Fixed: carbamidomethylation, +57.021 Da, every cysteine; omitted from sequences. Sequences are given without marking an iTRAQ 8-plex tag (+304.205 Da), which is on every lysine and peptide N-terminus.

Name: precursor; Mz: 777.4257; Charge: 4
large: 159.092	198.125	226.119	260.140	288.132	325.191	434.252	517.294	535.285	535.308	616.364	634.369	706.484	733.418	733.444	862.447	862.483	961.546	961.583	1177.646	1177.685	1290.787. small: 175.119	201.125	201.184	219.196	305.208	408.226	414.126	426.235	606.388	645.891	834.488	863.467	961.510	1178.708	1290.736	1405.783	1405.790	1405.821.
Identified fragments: 175.119: y(1); 706.484: y(3); 1177.685: y(8); 1290.787: y(9); 645.891: y(9)²⁺; 1405.790: y(10); 434.252: b(1); 535.308: b(2); 634.369: b(3); 733.444: b(4); 862.483: b(5); 961.546: b(6); 517.294: b(2)-H2O; 616.364: b(3)-H2O; 606.388: a(3); 834.488: a(5); 198.125: int. PQ-CO; 201.125: int. TV; 226.119: int. PQ; 260.140: int. TW-CO; 288.132: int. TW; 426.235: int. PQVT; 159.092: imm(W)
Plausible peptides:
1. ETVVEVPQVTWEDIGGLEDVKR: confident, 99%
Mods: only the fixed ones | Molecular formula: C124[13C]14H224N34[15N]2O44 | Monoisotopic mass: 3105.6808 Da | Error: -2.3 ppm | Bonds covered: 11 of 21 | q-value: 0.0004 | Residues whose order the peaks leave open: P7-E12, G15-D19, V20-K21

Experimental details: The specimen is from Felis catus. Experimental condition: time: 7 days post-infection. Protein cleavage by trypsin. Mass spectrometer: TripleTOF 5600.